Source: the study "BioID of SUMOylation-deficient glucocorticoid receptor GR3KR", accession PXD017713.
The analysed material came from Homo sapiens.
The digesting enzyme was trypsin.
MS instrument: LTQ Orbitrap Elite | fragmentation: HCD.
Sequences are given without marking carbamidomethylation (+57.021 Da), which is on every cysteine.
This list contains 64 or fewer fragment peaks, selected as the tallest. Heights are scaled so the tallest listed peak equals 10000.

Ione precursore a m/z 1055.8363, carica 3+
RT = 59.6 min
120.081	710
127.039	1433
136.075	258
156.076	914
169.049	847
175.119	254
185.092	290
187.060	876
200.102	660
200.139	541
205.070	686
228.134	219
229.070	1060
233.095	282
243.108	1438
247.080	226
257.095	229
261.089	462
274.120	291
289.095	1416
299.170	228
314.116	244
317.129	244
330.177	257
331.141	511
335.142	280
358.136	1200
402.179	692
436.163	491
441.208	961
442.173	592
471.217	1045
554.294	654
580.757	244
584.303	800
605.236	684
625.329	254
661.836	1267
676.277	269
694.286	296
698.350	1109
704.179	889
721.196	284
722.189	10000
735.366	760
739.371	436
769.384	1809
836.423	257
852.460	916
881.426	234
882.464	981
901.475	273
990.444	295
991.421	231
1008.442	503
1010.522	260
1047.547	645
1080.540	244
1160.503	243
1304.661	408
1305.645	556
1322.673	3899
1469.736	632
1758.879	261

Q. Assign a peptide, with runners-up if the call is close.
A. {"EMAQYASNITSVLCQFPSQQIANILDSH": 0.99}

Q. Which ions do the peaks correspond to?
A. 156.076 = y1 | 243.108 = y2 | 358.136 = y3 | 471.217 = y4 | 584.303 = y5 | 698.350 = y6 | 769.384 = y7 | 882.464 = y8 | 1010.522 = y9 | 1322.673 = y12 | 661.836 = y12 2+ | 1469.736 = y13 | 735.366 = y13 2+ | 261.089 = b2 | 694.286 = b6 | 1008.442 = b9 | 1304.661 = y12-H2O | 1305.645 = y12-NH3 | 314.116 = b3-H2O | 442.173 = b4-H2O | 605.236 = b5-H2O | 676.277 = b6-H2O | 991.421 = b9-NH3 | 233.095 = a2 | 185.092 = int(PS) | 200.102 = int(AQ) | 200.139 = int(NI-CO) | 228.134 = int(NI) | 274.120 = int(LC) | 289.095 = int(CQ) | 299.170 = int(IAN) | 331.141 = int(MAQ) | 402.179 = int(LCQ) | 436.163 = int(CQF) | 441.208 = int(PSQQ) | 554.294 = int(PSQQI) | 625.329 = int(PSQQIA) | 120.081 = immonium F | 136.075 = immonium Y

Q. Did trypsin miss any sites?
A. Missed sites: 0.